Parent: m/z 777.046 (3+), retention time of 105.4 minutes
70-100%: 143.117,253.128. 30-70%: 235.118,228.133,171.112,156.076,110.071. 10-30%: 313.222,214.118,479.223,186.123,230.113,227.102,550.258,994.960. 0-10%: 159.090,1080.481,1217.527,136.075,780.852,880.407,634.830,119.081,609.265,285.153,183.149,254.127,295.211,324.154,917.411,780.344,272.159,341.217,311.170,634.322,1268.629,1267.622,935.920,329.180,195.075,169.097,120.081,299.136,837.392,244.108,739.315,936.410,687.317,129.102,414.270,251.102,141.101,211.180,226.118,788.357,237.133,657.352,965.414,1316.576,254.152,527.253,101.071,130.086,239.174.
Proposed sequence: GLGITQSLGWVHYETHAPEPH, 99%
Mods: none
Chemical formula: C106H153N29O31
Protein: Cyclin-dependent kinases regulatory subunit (DASC09_017630, A0AAV5QJW8)
Measured neutral mass: 2328.116 Da
Peptide ends: one end was not made by the enzyme
Order not shown by the fragments: G1-L2, T5-Q6, G9-V11, H12-Y13, P18-E19
Peak identities: 143.117 a(2), 253.128 y(2), 235.118 y(2)-H2O, 228.133 b(3), 171.112 b(2), 156.076 y(1), 110.071 Imm-H, 313.222 a(4), 479.223 y(4), 230.113 int TQ, 227.102 int PE, 550.258 y(5), 994.960 y(17)++, 159.090 Imm-W, 1217.527 y(10), 136.075 Imm-Y, 780.852 y(13)++ iso1, 880.407 y(15)++, 609.265 y(10)++, 324.154 int PEP, 917.411 y(8), 780.344 y(13)++, 272.159 int GIT, 341.217 b(4), 311.170 int QSL-H2O, 935.920 y(16)-NH3++, 329.180 int QSL, 169.097 int AP, 244.108 int GW, 687.317 y(6), 141.101 int AP-CO, 788.357 y(7), 237.133 int VH, 657.352 b(7), 101.071 Imm-Q

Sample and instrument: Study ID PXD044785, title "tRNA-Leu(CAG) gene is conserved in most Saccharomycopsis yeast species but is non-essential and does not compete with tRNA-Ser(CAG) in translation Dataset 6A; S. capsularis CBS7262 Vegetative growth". The analysed material came from Saccharomycopsis capsularis. The study asks whether the conserved tRNA-Leu(CAG) gene in Saccharomycopsis yeasts causes CUG codons to be translated as leucine, particularly during sporulation. This dataset profiles the proteome of vegetatively grown S. capsularis CBS7262. One sample was analysed as a fractionated digest and as a whole cell lysate, to check CUG codon translation by mass spectrometry. Recorded for this sample: strain: CBS7262; material: cells; time: vegetative growth, 3 days; medium: YPD agar. Proteolysis: trypsin. The instrument in this experiment was Q Exactive; ions were fragmented by HCD.